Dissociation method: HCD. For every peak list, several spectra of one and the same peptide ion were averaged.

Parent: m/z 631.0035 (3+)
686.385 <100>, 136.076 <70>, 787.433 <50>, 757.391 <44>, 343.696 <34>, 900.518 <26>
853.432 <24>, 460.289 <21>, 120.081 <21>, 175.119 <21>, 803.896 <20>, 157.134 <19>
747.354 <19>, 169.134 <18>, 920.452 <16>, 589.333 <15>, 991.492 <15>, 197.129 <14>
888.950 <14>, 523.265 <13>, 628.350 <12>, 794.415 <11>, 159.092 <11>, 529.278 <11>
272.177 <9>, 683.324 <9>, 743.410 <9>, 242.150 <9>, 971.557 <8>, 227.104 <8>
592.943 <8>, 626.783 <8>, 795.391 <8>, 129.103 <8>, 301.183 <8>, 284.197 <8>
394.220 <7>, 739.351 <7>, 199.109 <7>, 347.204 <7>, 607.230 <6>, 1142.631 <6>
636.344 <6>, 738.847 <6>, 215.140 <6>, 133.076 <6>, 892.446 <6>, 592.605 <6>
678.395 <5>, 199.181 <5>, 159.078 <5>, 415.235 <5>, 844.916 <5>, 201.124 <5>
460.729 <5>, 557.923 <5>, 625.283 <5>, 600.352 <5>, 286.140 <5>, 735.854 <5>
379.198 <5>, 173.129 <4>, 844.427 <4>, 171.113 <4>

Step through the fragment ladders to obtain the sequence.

A neutral mass of 1889.989 Da follows from the precursor at m/z 631.0035 with charge 3+.

Series: y; read from: C-terminus; start: water plus a proton (19.018):
y1 175.119: +156.101 = R
y3 347.204: +172.085 = possibly A + T
y4 460.289: +113.085 = L/I
y5 589.333: +129.044 = E
y6 686.385: +97.052 = P
y7 787.433: +101.048 = T
y8 900.518: +113.085 = L/I
y9 971.557: +71.039 = A
Remainder from the last y ion to MH+: 919.44 = an open gap

b ions in order from the N-terminus, measured from a proton (1.007):
b2 197.129: +196.122 = possibly P + V
b4 415.235: +218.106 = possibly A + F
b? 529.278: +114.043 = possibly N, or G + G
b? 628.350: +99.072 = V
b? 757.391: +129.041 = E
b? 920.452: +163.061 = Y
b? 991.492: +71.040 = A

That gives <gap 196.122><gap 218.106><gap 114.043>VEYALTPEL<gap 172.085>R; these steps do not settle the rest. L = Leu or Ile.

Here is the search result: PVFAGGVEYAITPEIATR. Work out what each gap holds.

196.122 Da is PV, whose residues add up to 196.121.
218.106 Da is FA, whose residues add up to 218.106.
114.043 Da is GG, whose residues add up to 114.043.
172.085 Da is AT, whose residues add up to 172.085.
The whole peptide comes to 1889.989 Da, against 1889.989 measured.

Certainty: 99%
Assigned peaks:
175.119 y1
347.204 y3
460.289 y4
589.333 y5
686.385 y6
343.696 y6++
787.433 y7
394.220 y7++
900.518 y8
971.557 y9
197.129 b2
415.235 b4
529.278 b6
628.350 b7
757.391 b8
920.452 b9
991.492 b10
169.134 a2
600.352 a7
171.113 int(TP-CO)
199.109 int(TP)
215.140 int(IT)
227.104 int(PE)
286.140 int(GVE)
120.081 Imm-F
136.076 Imm-Y